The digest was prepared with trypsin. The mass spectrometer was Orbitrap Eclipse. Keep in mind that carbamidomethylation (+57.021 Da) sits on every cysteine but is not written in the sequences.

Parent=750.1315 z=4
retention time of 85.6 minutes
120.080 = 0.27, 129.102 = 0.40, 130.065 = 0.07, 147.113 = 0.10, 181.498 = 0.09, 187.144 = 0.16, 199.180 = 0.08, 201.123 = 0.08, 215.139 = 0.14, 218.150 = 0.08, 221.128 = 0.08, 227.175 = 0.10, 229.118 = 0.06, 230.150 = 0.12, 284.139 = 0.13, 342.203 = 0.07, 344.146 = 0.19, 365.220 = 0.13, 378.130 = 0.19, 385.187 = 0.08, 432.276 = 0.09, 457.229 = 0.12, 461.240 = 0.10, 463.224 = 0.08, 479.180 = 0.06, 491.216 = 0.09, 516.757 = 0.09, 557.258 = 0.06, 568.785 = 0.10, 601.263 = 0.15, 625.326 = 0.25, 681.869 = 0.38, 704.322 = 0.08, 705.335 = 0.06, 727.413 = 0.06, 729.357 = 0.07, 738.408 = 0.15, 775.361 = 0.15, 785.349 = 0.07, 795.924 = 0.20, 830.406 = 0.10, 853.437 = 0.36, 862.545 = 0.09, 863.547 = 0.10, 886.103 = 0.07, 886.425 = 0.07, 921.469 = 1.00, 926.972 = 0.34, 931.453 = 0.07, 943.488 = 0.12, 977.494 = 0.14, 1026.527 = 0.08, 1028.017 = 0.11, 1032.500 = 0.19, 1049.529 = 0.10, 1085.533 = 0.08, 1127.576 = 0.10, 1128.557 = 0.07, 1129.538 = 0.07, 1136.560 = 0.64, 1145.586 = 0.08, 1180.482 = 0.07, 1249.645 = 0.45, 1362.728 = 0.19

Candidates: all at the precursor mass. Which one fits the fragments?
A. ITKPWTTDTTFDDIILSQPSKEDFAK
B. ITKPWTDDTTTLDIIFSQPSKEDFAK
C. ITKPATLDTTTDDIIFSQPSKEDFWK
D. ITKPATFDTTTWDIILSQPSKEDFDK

A

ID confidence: very high
Fragment assignments: 147.113: y_1 +K | 218.150: y_2 +A | 365.220: y_3 +F | 921.469: y_8 | 461.240: y_8(2+) | 1049.529: y_9 +Q | 1136.560: y_10 +S | 568.785: y_10(2+) | 1249.645: y_11 +L | 625.326: y_11(2+) | 1362.728: y_12 +I | 681.869: y_12(2+) | 738.408: y_13(2+) +I | 795.924: y_14(2+) +D | 853.437: y_15(2+) +D | 926.972: y_16(2+) +F | 977.494: y_17(2+) +T | 1028.017: y_18(2+) +T | 1085.533: y_19(2+) +D | 215.139: b_2 +IT | 727.413: b_6 | 943.488: b_8 +TD | 1145.586: b_10 +TT | 129.102: y_1-H2O | 201.123: y_2-NH3 | 463.224: y_4-NH3 | 1032.500: y_9-NH3 | 516.757: y_9-NH3(2+) | 1026.527: b_9-H2O | 1127.576: b_10-H2O | 1128.557: b_10-NH3 | 187.144: a_2 | 199.180: int. II-CO | 227.175: int. II | 229.118: int. DI | 230.150: int. TK | 284.139: int. PW | 342.203: int. DII | 344.146: int. DDI | 378.130: int. FDD | 385.187: int. PWT | 457.229: int. DDII | 479.180: int. TFDD | 491.216: int. FDDI | 557.258: int. PSKED | 601.263: int. PWTTD | 704.322: int. PSKEDF | 120.080: imm. F